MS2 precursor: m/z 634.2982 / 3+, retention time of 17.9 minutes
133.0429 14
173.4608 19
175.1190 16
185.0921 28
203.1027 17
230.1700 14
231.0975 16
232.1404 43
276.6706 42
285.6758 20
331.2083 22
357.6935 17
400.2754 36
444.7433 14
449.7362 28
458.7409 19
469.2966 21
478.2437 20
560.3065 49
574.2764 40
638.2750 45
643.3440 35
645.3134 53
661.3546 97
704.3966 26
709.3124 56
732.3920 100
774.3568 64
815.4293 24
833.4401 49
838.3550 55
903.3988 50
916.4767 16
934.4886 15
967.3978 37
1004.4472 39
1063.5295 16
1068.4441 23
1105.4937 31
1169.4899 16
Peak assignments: 175.1190 [y1 +R] | 232.1404 [y2 +G] | 331.2083 [y3 +V] | 478.2437 [y4 +M(+15.99)] | 638.2750 [y5 +C(+57.02)] | 709.3124 [y6 +A] | 838.3550 [y7 +E] | 967.3978 [y8 +E] | 1068.4441 [y9 +T] | 1169.4899 [y10 +T] | 400.2754 [b2 +(+229.16)-GI] | 560.3065 [b3 +C(+57.02)] | 661.3546 [b4 +T] | 732.3920 [b5 +A] | 833.4401 [b6 +T] | 934.4886 [b7 +T] | 1063.5295 [b8 +E] | 574.2764 [y5-CH4SO] | 645.3134 [y6-CH4SO] | 774.3568 [y7-CH4SO] | 903.3988 [y8-CH4SO] | 1004.4472 [y9-CH4SO] | 1105.4937 [y10-CH4SO] | 643.3440 [b4-H2O] | 815.4293 [b6-H2O] | 916.4767 [b7-H2O] | 704.3966 [a5] | 185.0921 [int TT-H2O] | 203.1027 [int TT] | 231.0975 [int TE] | 133.0429 [Imm-C(cam)] | 230.1700 [intact tag]
Hits:
1. (+229.16)-GIC(+57.02)TATTEEAC(+57.02)M(+15.99)VGR (99%)
Mods: a TMT 6/10/11-plex tag on the N-terminus, carbamidomethylation on C3, carbamidomethylation on C11 and oxidation on M12 | Formula: C72[13C]4H130N21[15N]O28S3 | Calculated monoisotopic mass: 1899.8692 Da | Backbone bonds with an ion: 13 of 14 | Protein: Prostate and testis expressed protein 1 (PATE1, Q8WXA2) | Protein positions: 65-79 | Observed mass: 1899.873 Da | Residues the ladder does not order: G1-I2

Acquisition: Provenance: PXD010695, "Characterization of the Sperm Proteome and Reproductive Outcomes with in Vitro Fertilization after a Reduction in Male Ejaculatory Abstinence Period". Sample organism: Homo sapiens. The sample: material: sperm from semen; clinical group: normal. Digestion was done with trypsin. Instrument and fragmentation method: Orbitrap Fusion, HCD.